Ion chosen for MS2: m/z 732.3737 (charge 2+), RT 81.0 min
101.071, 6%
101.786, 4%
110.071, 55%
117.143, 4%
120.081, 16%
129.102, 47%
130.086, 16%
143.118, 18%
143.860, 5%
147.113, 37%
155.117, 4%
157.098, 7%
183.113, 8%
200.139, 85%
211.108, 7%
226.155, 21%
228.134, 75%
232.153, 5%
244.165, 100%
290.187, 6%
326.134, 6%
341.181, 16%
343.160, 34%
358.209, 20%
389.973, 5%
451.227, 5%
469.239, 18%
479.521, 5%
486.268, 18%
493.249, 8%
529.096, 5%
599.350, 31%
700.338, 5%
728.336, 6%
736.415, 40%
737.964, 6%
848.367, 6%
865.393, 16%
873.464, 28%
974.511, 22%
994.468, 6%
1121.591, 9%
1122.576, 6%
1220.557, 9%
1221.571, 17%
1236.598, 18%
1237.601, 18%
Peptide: NLDFTHHIQNPK
Est. probability: 0.99
Modified residues: none
Monoisotopic mass: 1462.7317 Da
Measured neutral mass: 1462.733 Da
Residues the ladder does not order: N1-L2
Ions assigned: [(147.113, "y1 +K"), (244.165, "y2 +P"), (358.209, "y3 +N"), (486.268, "y4 +Q"), (599.350, "y5 +I"), (736.415, "y6 +H"), (873.464, "y7 +H"), (974.511, "y8 +T"), (1121.591, "y9 +F"), (1236.598, "y10 +D"), (228.134, "b2 +NL"), (343.160, "b3 +D"), (728.336, "b6 +FTH"), (865.393, "b7 +H"), (129.102, "y1-H2O"), (130.086, "y1-NH3"), (226.155, "y2-H2O"), (341.181, "y3-NH3"), (469.239, "y4-NH3"), (211.108, "b2-NH3"), (326.134, "b3-NH3"), (848.367, "b7-NH3"), (200.139, "a2"), (700.338, "a6"), (493.249, "HIQN internal"), (101.071, "immonium Q"), (110.071, "immonium H"), (120.081, "immonium F"), (1237.601, "y10 iso1")]

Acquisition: Digest: trypsin.